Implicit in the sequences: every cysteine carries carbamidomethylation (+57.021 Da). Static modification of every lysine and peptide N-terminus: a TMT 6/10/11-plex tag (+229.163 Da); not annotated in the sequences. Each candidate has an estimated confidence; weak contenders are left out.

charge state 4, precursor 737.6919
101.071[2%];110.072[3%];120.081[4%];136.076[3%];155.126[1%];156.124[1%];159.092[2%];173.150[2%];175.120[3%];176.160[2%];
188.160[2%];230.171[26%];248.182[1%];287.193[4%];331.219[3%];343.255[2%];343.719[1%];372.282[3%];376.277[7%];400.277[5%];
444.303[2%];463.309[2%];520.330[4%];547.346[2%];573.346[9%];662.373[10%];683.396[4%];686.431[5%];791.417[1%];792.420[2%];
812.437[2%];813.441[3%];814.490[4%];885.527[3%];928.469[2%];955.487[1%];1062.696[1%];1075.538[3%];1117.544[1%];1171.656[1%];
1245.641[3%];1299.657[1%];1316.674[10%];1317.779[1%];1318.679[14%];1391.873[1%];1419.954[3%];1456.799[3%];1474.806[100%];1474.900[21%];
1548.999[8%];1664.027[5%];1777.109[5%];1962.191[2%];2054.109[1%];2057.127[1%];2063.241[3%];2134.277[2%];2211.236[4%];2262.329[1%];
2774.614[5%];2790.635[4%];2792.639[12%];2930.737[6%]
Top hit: TIEIQATNALDEKSKLEK
Confidence: 99%
Calculated monoisotopic mass: 2946.7413 Da | Precursor mass error: -0.9 ppm | Protein match: Leucine zipper transcription factor-like protein 1 (LZTFL1, Q9NQ48) | Order not fixed by the main ion series: N8-A9, S14-E17
Labelled peaks: y1 (376.277), y5 (1062.696), y6 (1419.954), y7 (1548.999), y8 (1664.027), y9 (1777.109), y11 (1962.191), y12 (2063.241), y13 (2134.277), y14 (2262.329), b1 (331.219), b2 (444.303), b3 (573.346), b4 (686.431), b5 (814.490), b6 (885.527), b9 (1171.656), Q immonium (101.071), cleaved tag (230.171)

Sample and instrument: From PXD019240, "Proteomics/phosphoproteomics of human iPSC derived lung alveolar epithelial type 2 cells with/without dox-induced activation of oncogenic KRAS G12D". Organism: Homo sapiens. Sample conditions: strain: iPSC line with NKX2-1 GFP and SFTPC tdTomato reporters; material: iPSC-derived alveolar epithelial type 2 cells; genotype: doxycycline-inducible KRAS G12D in AAVS1; extract: whole proteome; tmt mix: doxycycline vs vehicle. Proteolysis was carried out with trypsin. Spectrometer: Q Exactive HF-X. Multiply charged fragments may be listed at their singly charged m/z, since the data were charge-deconvoluted.